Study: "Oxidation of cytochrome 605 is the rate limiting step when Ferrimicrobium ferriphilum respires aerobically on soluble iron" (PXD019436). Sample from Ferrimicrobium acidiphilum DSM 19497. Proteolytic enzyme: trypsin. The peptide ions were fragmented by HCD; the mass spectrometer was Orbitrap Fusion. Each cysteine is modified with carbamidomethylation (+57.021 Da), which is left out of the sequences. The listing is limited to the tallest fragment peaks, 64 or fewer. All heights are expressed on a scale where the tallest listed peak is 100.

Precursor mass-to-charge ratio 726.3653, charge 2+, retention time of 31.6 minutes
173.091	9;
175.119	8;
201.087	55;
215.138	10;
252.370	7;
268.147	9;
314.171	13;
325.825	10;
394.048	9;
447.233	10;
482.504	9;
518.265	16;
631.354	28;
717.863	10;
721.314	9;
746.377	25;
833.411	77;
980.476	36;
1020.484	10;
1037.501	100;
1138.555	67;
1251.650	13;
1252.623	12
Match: AELTGFSDLANSAR (0.90)
Elemental formula: C61H98N18O23
Calculated mass: 1450.7052 Da
Share of listed intensity explained: 86%
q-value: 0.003
Termini: one end was not made by the enzyme
Residues whose order the peaks leave open: A1-E2, N11-A13
Ions assigned:
* 1037.501 = y10+
* 833.411 = y8+
* 1138.555 = y11+
* 201.087 = b2+
* 980.476 = y9+
* 631.354 = y6+
* 746.377 = y7+
* 518.265 = y5+
* 1251.650 = y12+
* 314.171 = b3+
* 447.233 = y4+
* 215.138 = LT internal
* 1020.484 = y10-NH3+
* 173.091 = a2+
* 175.119 = y1+